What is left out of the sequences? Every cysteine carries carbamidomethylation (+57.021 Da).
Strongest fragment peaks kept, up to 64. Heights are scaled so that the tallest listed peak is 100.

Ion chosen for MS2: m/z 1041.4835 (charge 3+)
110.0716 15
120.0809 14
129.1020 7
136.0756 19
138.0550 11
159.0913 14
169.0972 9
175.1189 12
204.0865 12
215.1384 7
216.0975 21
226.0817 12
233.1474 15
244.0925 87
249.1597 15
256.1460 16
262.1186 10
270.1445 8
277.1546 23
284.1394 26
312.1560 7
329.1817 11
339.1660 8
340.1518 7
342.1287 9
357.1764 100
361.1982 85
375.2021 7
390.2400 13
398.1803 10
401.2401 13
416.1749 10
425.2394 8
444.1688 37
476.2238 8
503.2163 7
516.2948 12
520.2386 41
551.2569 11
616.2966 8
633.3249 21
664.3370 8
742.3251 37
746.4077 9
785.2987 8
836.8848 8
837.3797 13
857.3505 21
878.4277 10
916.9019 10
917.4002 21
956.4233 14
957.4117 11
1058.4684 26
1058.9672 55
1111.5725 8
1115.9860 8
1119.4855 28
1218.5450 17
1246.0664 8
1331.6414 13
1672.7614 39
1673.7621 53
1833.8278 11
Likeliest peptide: NEIYILFNPWCPEDIVYVDHEDWR [0.99]
Modified residues: only the fixed ones; Chemical formula: C145H200N34O42S; Calculated mass: 3121.4280 Da; Share of listed intensity explained: 84%; Protein match: Protein-glutamine gamma-glutamyltransferase K (Tgm1, Q9JLF6); Location: 240-263; Protein's organism: Mus musculus; Measured neutral mass: 3121.429 Da; Stretches of unproven order: N1-E2, F7-N8, P9-W10, P12-D14, H20-E21
Matched peaks:
| m/z | ion |
|---|---|
| 175.1189 | y1+ |
| 361.1982 | y2+ |
| 476.2238 | y3+ |
| 742.3251 | y5+ |
| 857.3505 | y6+ |
| 956.4233 | y7+ |
| 1119.4855 | y8+ |
| 1218.5450 | y9+ |
| 1331.6414 | y10+ |
| 1672.7614 | y13+ |
| 836.8848 | y13++ |
| 916.9019 | y14++ |
| 1058.4684 | y16++ |
| 244.0925 | b2+ |
| 357.1764 | b3+ |
| 520.2386 | b4+ |
| 633.3249 | b5+ |
| 746.4077 | b6+ |
| 226.0817 | b2-H2O+ |
| 339.1660 | b3-H2O+ |
| 340.1518 | b3-NH3+ |
| 503.2163 | b4-NH3+ |
| 616.2966 | b5-NH3+ |
| 216.0975 | a2+ |
| 329.1817 | a3+ |
| 249.1597 | IY-CO internal |
| 256.1460 | PW-CO internal |
| 262.1186 | FN internal |
| 277.1546 | IY internal |
| 284.1394 | PW internal |
| 342.1287 | PED internal |
| 375.2021 | LFN internal |
| 390.2400 | IYI internal |
| 398.1803 | NPW internal |
| 444.1688 | PWC internal |
| 110.0716 | imm(H) |
| 120.0809 | imm(F) |
| 136.0756 | imm(Y) |
| 159.0913 | imm(W) |
| 837.3797 | y13++ isotope |
| 917.4002 | y14++ isotope |
| 1058.9672 | y16++ isotope |
| 1673.7621 | y13+ isotope |

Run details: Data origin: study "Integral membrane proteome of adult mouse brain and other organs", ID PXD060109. This one is from Mus musculus. Recorded for this sample: genotype: wild type; material: spleen; extract: integral membrane fraction (carbonate-extracted); time: adult. The peptides result from digestion with trypsin.